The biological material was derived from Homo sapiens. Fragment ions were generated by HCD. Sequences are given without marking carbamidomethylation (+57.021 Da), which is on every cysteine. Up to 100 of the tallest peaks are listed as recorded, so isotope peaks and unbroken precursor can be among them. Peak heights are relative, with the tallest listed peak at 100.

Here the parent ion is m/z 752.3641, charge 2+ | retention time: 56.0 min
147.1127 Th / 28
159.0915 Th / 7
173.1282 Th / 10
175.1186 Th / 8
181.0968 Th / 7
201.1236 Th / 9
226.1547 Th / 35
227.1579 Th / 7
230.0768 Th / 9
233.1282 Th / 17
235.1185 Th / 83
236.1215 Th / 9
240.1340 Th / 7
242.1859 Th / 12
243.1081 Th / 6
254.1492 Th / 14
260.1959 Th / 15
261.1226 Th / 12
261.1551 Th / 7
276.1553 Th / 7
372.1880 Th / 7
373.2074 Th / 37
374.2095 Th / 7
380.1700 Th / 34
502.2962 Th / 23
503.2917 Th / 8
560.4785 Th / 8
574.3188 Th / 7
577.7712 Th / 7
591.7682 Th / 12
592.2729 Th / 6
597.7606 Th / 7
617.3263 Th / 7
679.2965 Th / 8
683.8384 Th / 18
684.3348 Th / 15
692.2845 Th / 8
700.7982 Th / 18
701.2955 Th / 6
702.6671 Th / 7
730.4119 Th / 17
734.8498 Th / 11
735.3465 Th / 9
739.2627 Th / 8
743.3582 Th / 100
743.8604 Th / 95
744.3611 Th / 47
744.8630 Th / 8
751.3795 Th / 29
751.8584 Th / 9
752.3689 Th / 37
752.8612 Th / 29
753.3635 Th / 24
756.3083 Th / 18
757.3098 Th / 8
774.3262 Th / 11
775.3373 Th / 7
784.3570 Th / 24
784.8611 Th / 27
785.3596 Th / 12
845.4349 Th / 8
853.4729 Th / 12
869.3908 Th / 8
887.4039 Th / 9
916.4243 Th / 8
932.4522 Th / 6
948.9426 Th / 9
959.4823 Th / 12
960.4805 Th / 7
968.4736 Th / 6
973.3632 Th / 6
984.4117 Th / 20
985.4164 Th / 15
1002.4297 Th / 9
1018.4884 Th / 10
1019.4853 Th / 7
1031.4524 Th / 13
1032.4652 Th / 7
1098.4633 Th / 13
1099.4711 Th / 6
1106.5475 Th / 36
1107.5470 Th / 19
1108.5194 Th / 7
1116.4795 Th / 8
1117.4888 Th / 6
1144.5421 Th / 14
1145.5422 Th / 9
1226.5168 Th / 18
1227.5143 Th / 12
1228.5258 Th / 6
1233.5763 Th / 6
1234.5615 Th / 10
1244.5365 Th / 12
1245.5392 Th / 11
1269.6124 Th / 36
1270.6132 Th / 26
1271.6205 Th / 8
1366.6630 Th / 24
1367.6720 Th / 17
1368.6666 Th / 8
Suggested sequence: HPYFNDLDNQIK 0.99
Elemental formula: C68H98N18O21
Precursor mass error: -1.2 ppm
Backbone bonds with an ion: 11 of 11
Species: Homo sapiens
Peak assignments: y1 = 147.1127; int(ND) = 230.0768; int(PY-28) = 233.1282; b2 = 235.1185; b2 iso1 = 236.1215; y2-18 = 242.1859; int(NQ) = 243.1081; y2 = 260.1959; int(PY) = 261.1226; b3-18 = 380.1700; y4 = 502.2962; y5 = 617.3263; y11(2+) = 683.8384; y11(2+) iso1 = 684.3348; y6 = 730.4119; p-18(2+) = 743.3582; p-18(2+) iso1 = 743.8604; p-18(2+) iso2 = 744.3611; p-18(2+) iso3 = 744.8630; p(2+) = 752.3689; b6-18 = 756.3083; b6-18 iso1 = 757.3098; b6 = 774.3262; y7 = 845.4349; b7-18 = 869.3908; b7 = 887.4039; y8 = 959.4823; y8 iso1 = 960.4805; b8-18 = 984.4117; b8-18 iso1 = 985.4164; b8 = 1002.4297; b9-18 = 1098.4633; b9-18 iso1 = 1099.4711; y9 = 1106.5475; y9 iso1 = 1107.5470; b9 = 1116.4795; b9 iso1 = 1117.4888; b10-18 = 1226.5168; b10-18 iso1 = 1227.5143; b10-18 iso2 = 1228.5258; b10 = 1244.5365; b10 iso1 = 1245.5392; y10 = 1269.6124; y10 iso1 = 1270.6132; y10 iso2 = 1271.6205; y11 = 1366.6630; y11 iso1 = 1367.6720; y11 iso2 = 1368.6666